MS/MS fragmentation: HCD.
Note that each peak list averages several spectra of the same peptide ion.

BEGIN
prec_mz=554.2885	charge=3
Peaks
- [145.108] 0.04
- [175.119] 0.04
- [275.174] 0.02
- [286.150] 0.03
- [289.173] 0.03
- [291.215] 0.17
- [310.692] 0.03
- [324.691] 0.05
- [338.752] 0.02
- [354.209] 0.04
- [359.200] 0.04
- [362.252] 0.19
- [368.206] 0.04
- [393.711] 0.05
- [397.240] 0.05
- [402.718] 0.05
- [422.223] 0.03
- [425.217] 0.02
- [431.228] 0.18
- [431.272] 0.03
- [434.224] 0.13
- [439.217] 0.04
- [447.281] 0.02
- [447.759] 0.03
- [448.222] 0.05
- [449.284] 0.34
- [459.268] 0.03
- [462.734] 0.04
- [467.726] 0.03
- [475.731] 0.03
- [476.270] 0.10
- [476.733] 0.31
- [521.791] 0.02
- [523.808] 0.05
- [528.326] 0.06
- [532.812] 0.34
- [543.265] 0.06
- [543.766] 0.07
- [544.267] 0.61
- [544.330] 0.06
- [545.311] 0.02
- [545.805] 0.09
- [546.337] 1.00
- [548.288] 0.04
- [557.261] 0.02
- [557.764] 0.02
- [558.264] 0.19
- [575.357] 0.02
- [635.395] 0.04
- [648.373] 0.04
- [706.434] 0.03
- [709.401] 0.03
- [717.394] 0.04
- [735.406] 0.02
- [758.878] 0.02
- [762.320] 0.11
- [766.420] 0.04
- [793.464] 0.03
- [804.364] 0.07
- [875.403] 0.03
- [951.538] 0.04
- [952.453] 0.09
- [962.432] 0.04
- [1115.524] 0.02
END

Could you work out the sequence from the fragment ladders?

The neutral mass calculated from the precursor m/z 554.2885 and charge 3+ is 1659.844 Da.

Starting from water plus a proton (19.018), the y series reads from the C-terminus:
y1 291.215: +272.197 = K(+144.10)
y2 362.252: +71.037 = A
y3 449.284: +87.032 = S
y4 546.337: +97.053 = P
y5 709.401: +163.064 = Y
y6 766.420: +57.019 = G
The last y ion falls 894.43 short of MH+, which corresponds to an unresolved gap

From a start of one proton (1.007), the b ions read from the N-terminal end:
b ion 648.373: +647.366 = an unresolved gap
b ion 735.406: +87.033 = S
b ion 952.453: +217.047 = a gap that could be C + N
b ion 1115.524: +163.071 = Y

Joining the ladders at b 735.406 and y 766.420: 160.03 = a gap that could be C + G

Result: [647.366 Da]S[160.03 Da]GYPSAK(itraq4), incomplete where a mass is shown.

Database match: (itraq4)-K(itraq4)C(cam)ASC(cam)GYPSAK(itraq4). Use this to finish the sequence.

- (itraq4)-K(itraq4)C(cam)A: calculated 647.367, observed 647.366
- C(cam): calculated 160.031, observed 160.03
Calculated mass 1659.844 Da; observed 1659.844 Da.

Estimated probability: 0.99
Fragment matches: 291.215 y1 | 362.252 y2 | 449.284 y3 | 546.337 y4 | 709.401 y5 | 766.420 y6 | 289.173 b2++ | 648.373 b3 | 324.691 b3++ | 735.406 b4 | 368.206 b4++ | 448.222 b5++ | 952.453 b6 | 476.733 b6++ | 1115.524 b7 | 558.264 b7++ | 431.272 y3-H2O | 528.326 y4-H2O | 717.394 b4-H2O | 359.200 b4-H2O++ | 439.217 b5-H2O++ | 467.726 b6-H2O++ | 548.288 parent-H2O+++ | 145.108 whole tag